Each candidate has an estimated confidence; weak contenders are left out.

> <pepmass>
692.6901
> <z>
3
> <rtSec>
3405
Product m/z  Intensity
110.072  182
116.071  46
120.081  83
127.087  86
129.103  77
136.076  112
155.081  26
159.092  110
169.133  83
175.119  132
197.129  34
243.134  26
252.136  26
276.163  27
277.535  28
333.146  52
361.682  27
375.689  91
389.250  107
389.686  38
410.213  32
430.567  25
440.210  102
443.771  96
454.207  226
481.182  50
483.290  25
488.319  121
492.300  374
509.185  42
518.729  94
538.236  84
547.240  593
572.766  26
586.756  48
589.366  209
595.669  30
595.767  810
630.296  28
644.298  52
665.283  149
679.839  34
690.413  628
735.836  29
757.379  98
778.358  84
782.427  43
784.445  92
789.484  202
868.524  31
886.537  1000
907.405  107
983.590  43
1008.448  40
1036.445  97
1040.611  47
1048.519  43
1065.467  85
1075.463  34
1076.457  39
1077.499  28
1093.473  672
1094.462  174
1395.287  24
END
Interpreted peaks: 175.12 -> y1 +R; 276.16 -> y2 +T; 389.25 -> y3 +L; 488.32 -> y4 +V; 589.37 -> y5 +T; 690.41 -> y6 +T; 789.48 -> y7 +V; 886.54 -> y8 +P; 443.77 -> y8 2+; 983.59 -> y9 +P; 492.30 -> y9 2+; 1040.61 -> y10 +G; 868.52 -> y8-H2O; 483.29 -> y9-H2O 2+; 1075.46 -> b9-H2O; 127.09 -> GP-CO internal; 155.08 -> GP internal; 169.13 -> PV-CO internal; 197.13 -> PV internal; 243.13 -> LE internal; 252.14 -> GPP internal; 136.08 -> Y immonium; 1076.46 -> b9-H2O M+1
Best hit: C[Carbamidomethyl]DLYLLEEGPPVTTVLTR
Est. probability: 90%
Not ruled out: none
Modifications: carbamidomethylation on C1 | Mass error: -6.0 ppm | Matched intensity: 42% | Backbone bonds with an ion: 10 of 17 | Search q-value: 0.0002 | Protein's organism: Homo sapiens | Order taken from the database: C1-E8

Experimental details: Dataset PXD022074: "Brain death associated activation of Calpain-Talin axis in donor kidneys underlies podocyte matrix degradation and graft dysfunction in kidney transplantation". Taxon: Homo sapiens. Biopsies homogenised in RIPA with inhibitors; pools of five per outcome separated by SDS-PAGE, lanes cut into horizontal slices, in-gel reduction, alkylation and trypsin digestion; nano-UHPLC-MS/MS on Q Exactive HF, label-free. Recorded for this sample: run type: fraction series; material: kidney cortex biopsy, pooled; fraction: gel slice 15. Protease for the digest: trypsin. Instrument: Q Exactive HF.